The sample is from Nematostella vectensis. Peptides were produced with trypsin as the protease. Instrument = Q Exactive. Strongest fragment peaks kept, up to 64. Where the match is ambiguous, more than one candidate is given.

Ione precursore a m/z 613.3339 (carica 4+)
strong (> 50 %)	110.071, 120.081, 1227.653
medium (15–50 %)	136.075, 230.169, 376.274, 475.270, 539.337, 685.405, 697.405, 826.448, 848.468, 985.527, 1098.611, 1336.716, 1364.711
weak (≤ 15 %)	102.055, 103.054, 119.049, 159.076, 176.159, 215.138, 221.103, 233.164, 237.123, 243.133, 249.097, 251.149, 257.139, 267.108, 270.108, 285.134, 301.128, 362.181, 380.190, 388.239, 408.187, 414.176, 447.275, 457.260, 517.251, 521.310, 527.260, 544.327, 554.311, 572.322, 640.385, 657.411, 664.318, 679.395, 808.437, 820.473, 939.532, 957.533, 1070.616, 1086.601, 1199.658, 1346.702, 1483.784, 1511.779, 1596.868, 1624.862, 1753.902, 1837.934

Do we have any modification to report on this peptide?
Yes, the peptide bears a TMT 6/10/11-plex tag on the N-terminus and a TMT 6/10/11-plex tag on K17.

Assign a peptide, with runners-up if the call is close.
(tmt)-TGSPLYHLEHFIEGTYK(tmt), probability 0.99

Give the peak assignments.
imm. E (102.06), imm. H (110.07), imm. F (120.08), imm. Y (136.08), internal-GT (159.08), internal-LE-CO (215.14), whole tag (230.17), internal-LE (243.13), internal-EH-H2O (249.10), internal-HL (251.15), internal-HF-CO (257.14), internal-EH (267.11), internal-HF (285.13), internal-YH (301.13), internal-HLE-H2O (362.18), y1 (376.27), internal-HLE (380.19), b2 (388.24), internal-EHF (414.18), a3 (447.28), b3-H2O (457.26), b3 (475.27), internal-HLEH (517.25), internal-LEHF (527.26), y2 (539.34), a4 (544.33), b4-H2O (554.31), b4 (572.32), y3 (640.39), a5 (657.41), y4-H2O (679.40), b5 (685.41), y4 (697.41), y5-H2O (808.44), a6 (820.47), y5 (826.45), b6 (848.47), y6 (939.53), a7 (957.53), b7 (985.53), a8 (1070.62), y7 (1086.60), b8 (1098.61), a9 (1199.66), b9 (1227.65), a10 (1336.72), b10-H2O (1346.70), b10 (1364.71), a11 (1483.78), b11 (1511.78), a12 (1596.87), b12 (1624.86), b13 (1753.90)